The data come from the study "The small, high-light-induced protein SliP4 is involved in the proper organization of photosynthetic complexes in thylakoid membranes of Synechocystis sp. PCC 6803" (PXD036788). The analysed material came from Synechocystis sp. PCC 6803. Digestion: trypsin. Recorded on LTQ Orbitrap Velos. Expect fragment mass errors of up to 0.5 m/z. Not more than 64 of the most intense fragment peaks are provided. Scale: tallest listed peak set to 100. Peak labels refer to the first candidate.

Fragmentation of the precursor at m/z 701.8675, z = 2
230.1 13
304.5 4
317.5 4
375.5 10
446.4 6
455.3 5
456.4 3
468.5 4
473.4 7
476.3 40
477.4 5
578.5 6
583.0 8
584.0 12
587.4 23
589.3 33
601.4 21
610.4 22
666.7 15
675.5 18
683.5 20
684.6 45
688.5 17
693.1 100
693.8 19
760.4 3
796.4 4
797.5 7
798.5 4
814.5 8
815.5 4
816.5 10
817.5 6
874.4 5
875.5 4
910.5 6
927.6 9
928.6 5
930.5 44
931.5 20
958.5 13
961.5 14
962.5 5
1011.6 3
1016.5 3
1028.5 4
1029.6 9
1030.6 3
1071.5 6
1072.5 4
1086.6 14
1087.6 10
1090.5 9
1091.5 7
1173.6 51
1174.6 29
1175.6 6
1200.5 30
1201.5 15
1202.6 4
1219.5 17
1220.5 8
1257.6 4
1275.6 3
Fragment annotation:
476.3	y4
589.3	y5
688.5	y6
816.5	y7
930.5	y8
1029.6	y9
1086.6	y10
1173.6	y11
230.1	b2
814.5	b8
927.6	b9
1028.5	b10
455.3	b5-H2O
796.4	b8-H2O
797.5	b8-NH3
910.5	b9-NH3
1071.5	a11
587.4	b6 or y11^2+
693.1	prec-H2O^2+
477.4	y4 isotope
815.5	b8 isotope
817.5	y7 isotope
928.6	b9 isotope
931.5	y8 isotope
1030.6	y9 isotope
1087.6	y10 isotope
1174.6	y11 isotope
Putative peptide: TQSGVNQVLTAER 99%
Calculated mass: 1401.7212 Da
Mass error: -0.5 ppm
Matched intensity: 56%
Bonds covered: 9 of 12
Protein match: Slr0882 protein (slr0882, P73566)